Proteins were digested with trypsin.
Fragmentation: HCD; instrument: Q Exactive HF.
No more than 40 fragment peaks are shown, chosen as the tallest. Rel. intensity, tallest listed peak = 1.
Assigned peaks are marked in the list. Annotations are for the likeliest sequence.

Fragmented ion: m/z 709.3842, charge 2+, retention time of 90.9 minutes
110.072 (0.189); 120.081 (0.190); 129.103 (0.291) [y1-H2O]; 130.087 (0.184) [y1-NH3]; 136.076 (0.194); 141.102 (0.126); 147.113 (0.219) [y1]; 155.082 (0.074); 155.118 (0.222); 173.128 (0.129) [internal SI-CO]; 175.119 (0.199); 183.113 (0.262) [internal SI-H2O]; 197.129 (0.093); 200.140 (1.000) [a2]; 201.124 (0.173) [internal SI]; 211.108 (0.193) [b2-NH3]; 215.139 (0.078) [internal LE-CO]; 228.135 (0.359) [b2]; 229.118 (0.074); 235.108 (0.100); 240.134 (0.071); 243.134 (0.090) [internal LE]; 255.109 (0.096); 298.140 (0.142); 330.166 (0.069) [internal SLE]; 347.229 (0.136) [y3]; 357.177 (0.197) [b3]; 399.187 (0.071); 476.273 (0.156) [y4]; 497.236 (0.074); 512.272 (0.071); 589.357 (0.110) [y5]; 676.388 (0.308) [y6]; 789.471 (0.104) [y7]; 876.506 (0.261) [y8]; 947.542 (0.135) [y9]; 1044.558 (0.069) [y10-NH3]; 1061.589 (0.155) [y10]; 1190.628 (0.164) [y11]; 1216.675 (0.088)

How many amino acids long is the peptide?
Length: 13 residues.

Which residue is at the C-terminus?
K, that is, lysine.

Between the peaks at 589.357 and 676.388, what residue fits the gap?
The interval measures 87.031 and matches serine (S), residue mass 87.032.

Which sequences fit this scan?
NLENASISLESLK (confident)

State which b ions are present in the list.
b2 and b3.

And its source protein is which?
Oxygen-regulated protein 1 (Rp1, A0A140LHJ6), residues 760 to 772.

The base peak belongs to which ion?
The signal at m/z 200.140 corresponds to a2, namely the first 2 residues (NL), charge 1+, minus CO.

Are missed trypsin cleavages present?
None present.